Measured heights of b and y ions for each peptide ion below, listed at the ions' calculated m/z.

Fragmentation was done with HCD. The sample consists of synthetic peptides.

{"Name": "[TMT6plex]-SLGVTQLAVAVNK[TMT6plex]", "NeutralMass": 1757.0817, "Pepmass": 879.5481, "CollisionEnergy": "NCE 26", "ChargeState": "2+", "mass_to_charge": [317.202,376.276,430.286,487.308,490.319,586.376,589.387,660.424,687.424,721.451,759.493,815.482,830.530,928.567,943.614,999.604,1071.672,1098.672,1169.709,1172.720,1268.778,1271.788,1328.810,1382.820,1441.894], "abundance": [30,39,44,22,78,76,51,100,31,4,52,45,77,64,38,50,24,58,34,52,28,8,27,12,13], "annotation": ["b1","y1","b2","b3","y2","b4","y3","y4","b5","y12++","y5","b6","y6","b7","y7","b8","y8","b9","b10","y9","b11","y10","y11","b12","y12"]}

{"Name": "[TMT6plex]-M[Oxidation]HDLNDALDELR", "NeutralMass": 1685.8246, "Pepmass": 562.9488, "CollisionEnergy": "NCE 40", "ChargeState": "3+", "mass_to_charge": [175.119,257.636,288.203,315.149,371.691,377.206,417.246,428.713,486.226,514.265,521.745,532.273,629.291,645.357,716.394,742.376,831.421,945.464,1058.548,1173.575], "abundance": [24,19,40,100,9,10,34,10,24,11,3,36,15,34,32,2,17,15,4,2], "annotation": ["y1","b2++","y2","b3++","b4++","b1","y3","b5++","b6++","b2","b7++","y4","b3","y5","y6","b4","y7","y8","y9","y10"]}

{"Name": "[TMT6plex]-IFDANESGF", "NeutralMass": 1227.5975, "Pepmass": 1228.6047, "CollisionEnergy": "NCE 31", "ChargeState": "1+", "mass_to_charge": [343.254,490.323,605.350,676.387,790.430,886.358,919.472,1006.504,1063.526], "abundance": [33,18,100,24,31,1,36,15,9], "annotation": ["b1","b2","b3","b4","b5","y8","b6","b7","b8"]}

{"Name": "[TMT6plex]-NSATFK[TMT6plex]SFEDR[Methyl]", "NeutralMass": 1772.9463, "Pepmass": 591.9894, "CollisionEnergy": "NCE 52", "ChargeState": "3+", "mass_to_charge": [189.135,304.162,344.213,431.245,433.204,502.282,554.332,580.273,586.319,603.330,667.305,750.398], "abundance": [100,28,25,24,2,16,2,2,2,12,4,4], "annotation": ["y1","y2","b1","b2","y3","b3","b6++","y4","y7++","b4","y5","b5"]}

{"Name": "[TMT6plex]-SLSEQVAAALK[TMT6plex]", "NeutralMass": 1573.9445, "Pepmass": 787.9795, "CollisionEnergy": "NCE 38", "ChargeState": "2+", "mass_to_charge": [317.202,376.276,430.286,489.360,517.318,560.397,631.434,646.361,702.471,774.419,801.540,873.488,929.598,944.525,1015.562,1058.641,1086.599,1145.673,1199.683,1258.757], "abundance": [75,100,48,53,34,56,52,57,71,97,26,52,15,46,38,10,28,17,12,7], "annotation": ["b1","y1","b2","y2","b3","y3","y4","b4","y5","b5","y6","b6","y7","b7","b8","y8","b9","y9","b10","y10"]}

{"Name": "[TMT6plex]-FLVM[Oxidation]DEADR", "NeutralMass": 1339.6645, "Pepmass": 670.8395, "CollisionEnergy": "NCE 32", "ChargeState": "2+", "mass_to_charge": [175.119,290.146,361.183,377.239,490.226,490.323,589.391,605.253,736.427,752.288,851.453,964.440,980.496,1051.533,1166.560], "abundance": [100,3,29,45,83,44,42,9,6,3,15,7,7,3,11], "annotation": ["y1","y2","y3","b1","y4","b2","b3","y5","b4","y6","b5","y8","b6","b7","b8"]}

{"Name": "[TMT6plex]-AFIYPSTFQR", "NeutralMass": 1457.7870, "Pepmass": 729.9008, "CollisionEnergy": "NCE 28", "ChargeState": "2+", "mass_to_charge": [175.119,301.207,303.178,448.276,450.246,561.360,638.326,724.423,735.378,898.442,908.508,1009.556,1011.526,1156.624,1158.594], "abundance": [45,73,4,60,5,67,3,100,63,48,8,14,23,9,41], "annotation": ["y1","b1","y2","b2","y3","b3","y5","b4","y6","y7","b6","b7","y8","b8","y9"]}

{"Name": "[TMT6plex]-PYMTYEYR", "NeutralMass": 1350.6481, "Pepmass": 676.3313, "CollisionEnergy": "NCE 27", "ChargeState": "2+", "mass_to_charge": [175.119,338.182,490.286,621.327,722.374,731.336,862.376,885.438,1014.480,1025.440,1177.544], "abundance": [20,100,5,7,9,4,3,7,56,2,8], "annotation": ["y1","y2","b2","b3","b4","y5","y6","b5","b6","y7","b7"]}